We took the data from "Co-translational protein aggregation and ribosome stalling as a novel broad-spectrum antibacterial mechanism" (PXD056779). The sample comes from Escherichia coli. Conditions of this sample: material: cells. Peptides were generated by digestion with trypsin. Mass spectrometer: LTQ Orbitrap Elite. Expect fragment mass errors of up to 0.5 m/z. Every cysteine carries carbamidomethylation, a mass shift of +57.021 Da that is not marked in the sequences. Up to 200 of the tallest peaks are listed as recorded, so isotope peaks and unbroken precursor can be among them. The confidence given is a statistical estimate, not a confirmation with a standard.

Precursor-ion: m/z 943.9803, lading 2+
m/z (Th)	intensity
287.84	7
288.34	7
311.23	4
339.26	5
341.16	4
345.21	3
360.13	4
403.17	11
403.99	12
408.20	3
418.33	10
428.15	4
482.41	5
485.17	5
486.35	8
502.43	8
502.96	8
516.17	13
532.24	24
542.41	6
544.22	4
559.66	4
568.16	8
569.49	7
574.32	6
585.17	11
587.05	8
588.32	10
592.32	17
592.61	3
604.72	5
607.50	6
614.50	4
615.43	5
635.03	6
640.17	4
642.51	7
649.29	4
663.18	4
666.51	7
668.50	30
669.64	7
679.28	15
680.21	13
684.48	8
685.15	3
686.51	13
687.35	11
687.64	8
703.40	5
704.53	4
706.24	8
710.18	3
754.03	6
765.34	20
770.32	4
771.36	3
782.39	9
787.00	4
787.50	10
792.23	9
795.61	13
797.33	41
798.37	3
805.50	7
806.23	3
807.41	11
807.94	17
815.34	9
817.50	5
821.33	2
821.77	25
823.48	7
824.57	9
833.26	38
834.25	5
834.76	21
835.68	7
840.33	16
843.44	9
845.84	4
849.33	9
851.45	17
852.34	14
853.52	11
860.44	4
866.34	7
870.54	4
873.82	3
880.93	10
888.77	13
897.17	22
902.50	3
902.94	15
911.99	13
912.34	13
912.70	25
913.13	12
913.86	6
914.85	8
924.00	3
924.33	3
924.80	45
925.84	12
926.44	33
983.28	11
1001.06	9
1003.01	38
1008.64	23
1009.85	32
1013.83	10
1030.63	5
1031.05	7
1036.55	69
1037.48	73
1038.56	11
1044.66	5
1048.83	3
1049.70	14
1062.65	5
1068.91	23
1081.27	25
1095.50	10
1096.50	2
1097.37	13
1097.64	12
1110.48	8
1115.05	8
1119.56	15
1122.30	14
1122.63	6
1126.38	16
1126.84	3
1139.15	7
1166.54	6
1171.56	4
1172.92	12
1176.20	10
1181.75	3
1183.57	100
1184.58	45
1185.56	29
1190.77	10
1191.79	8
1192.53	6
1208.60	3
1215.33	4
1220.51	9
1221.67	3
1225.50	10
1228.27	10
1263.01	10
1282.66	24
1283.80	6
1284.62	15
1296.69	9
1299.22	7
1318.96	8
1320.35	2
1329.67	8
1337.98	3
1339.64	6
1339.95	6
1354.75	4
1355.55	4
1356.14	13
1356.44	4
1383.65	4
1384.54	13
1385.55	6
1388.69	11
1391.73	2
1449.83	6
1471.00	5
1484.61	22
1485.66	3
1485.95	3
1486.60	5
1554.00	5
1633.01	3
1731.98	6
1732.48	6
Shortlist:
  AALFTTVM[Oxidation]PFIFNYVH, confident, 99%
Modifications: oxidation on M8 | Chemical formula: C92H131N19O22S | Theoretical neutral mass: 1885.9437 Da | Backbone bonds with an ion: 10 of 15 | Order not shown by the fragments: A1-F4, P9-F10, Y14-V15
Annotation: [(1183.57, "y9"), (1036.55, "y8"), (1184.58, "y9 isotope"), (1282.66, "y10"), (532.24, "y4"), (1484.61, "y12"), (851.45, "b8"), (592.32, "y9++"), (679.28, "y5"), (403.17, "b4"), (1095.50, "b10"), (418.33, "y3"), (486.35, "b5-H2O"), (823.48, "a8"), (1166.54, "y9-NH3"), (1731.98, "b15"), (1283.80, "y10 isotope"), (1383.65, "y11"), (1208.60, "b11"), (1485.66, "y12 isotope"), (1096.50, "b10 isotope")]